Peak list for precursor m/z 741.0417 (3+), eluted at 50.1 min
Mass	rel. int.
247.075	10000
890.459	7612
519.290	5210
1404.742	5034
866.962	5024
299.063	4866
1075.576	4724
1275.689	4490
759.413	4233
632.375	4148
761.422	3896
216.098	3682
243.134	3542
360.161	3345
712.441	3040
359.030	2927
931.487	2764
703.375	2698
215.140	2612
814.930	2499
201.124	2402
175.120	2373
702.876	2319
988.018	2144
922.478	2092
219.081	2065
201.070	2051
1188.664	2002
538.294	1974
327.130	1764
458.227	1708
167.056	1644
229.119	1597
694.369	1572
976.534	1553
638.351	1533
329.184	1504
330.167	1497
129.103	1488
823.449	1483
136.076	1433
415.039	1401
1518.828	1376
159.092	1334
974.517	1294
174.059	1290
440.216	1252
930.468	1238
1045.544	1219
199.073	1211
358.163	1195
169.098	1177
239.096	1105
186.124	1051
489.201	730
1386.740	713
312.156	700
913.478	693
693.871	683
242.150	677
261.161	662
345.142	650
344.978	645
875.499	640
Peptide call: MDLESQIESLK[+57.0215]EELGSLSR
Confidence: highly likely, 90%
Next best: none
PTMs: carbamidomethylation on K11 | Elemental formula: C92H157N25O36S | Mass error: +4.0 ppm | Explained intensity: 76% | Bonds covered: 15 of 18 | Neutral mass: 2220.103 Da
Peak assignments: b2 = 247.075 | y8 = 890.459 | y5 = 519.290 | y12 = 1404.742 | y15^2 = 866.962 | y9 = 1075.576 | y11 = 1275.689 | y13^2 = 759.413 | y6 = 632.375 | y7 = 761.422 | internal SQ = 216.098 | internal LE = 243.134 | b3 = 360.161 | y16^2 = 931.487 | y12^2+i = 703.375 | internal LE-CO = 215.140 | y14-NH3^2 = 814.930 | internal SL = 201.124 | y1 = 175.120 | y12^2 = 702.876 | y17^2 = 988.018 | y16-H2O^2 = 922.478 | a2 = 219.081 | y10 = 1188.664 | y9^2 = 538.294 | internal ESQ-H2O = 327.130 | internal LESQ = 458.227 | internal DL = 229.119 | y12-NH3^2 = 694.369 | y11^2 = 638.351 | internal SQI = 329.184 | internal LES = 330.167 | y14^2 = 823.449 | y18^2 = 1045.544 | internal DLE = 358.163 | b4 = 489.201 | y12-H2O = 1386.740 | internal LES-H2O = 312.156 | y12-H2O^2 = 693.871 | internal QI = 242.150 | internal ESQ = 345.142

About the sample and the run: The sample originates from Homo sapiens. Experimental condition: material: lens fiber cells; extract: urea-insoluble fraction. Digestion: trypsin. Fragmentation by HCD; spectra measured on Q Exactive.